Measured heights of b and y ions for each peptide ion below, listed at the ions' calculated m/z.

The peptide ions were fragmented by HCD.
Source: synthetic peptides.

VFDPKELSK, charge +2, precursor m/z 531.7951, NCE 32
147.113 14 y1; 234.145 7 y2;
247.144 15 b2; 347.229 6 y3;
351.213 52 y6++; 362.171 13 b3;
408.727 8 y7++; 476.271 12 y4;
482.261 19 y8++; 604.366 8 y5;
701.419 100 y6; 716.361 3 b6;
816.446 41 y7; 829.445 2 b7;
916.477 2 b8; 963.515 19 y8

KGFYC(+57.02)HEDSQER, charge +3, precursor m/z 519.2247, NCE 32
175.119 13 y1; 186.124 2 b2;
304.162 2 y2; 397.176 10 b6++;
432.220 4 y3; 450.694 20 y7++;
461.697 7 b7++; 496.255 4 b4;
530.709 18 y8++; 612.241 24 y9++;
634.279 38 y5; 656.286 8 b5;
685.775 15 y10++; 714.286 100 y11++;
763.322 37 y6; 793.345 4 b6;
900.381 18 y7; 1060.411 9 y8;
1223.475 3 y9

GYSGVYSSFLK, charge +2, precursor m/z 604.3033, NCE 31
147.113 31 y1; 221.092 38 b2;
260.197 12 y2; 308.124 13 b3;
365.146 4 b4; 372.700 2 y6++;
407.265 7 y3; 422.234 3 y7++;
464.214 6 b5; 494.297 12 y4;
575.793 3 y10++; 581.329 31 y5;
744.393 100 y6; 843.461 18 y7;
900.483 44 y8; 987.515 83 y9

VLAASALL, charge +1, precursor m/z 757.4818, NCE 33
213.160 55 b2; 245.186 18 y2;
284.197 100 b3; 355.234 29 b4;
403.255 5 y4; 442.266 42 b5;
513.303 68 b6; 626.387 17 b7

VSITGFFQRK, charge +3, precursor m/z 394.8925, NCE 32
147.113 3 y1; 187.108 9 b2;
289.674 5 y4++; 303.214 6 y2;
363.208 13 y5++; 391.719 19 y6++;
431.272 19 y3; 442.243 38 y7++;
498.785 4 y8++; 542.301 5 y9++;
578.341 53 y4; 725.409 22 y5;
782.431 67 y6; 883.478 100 y7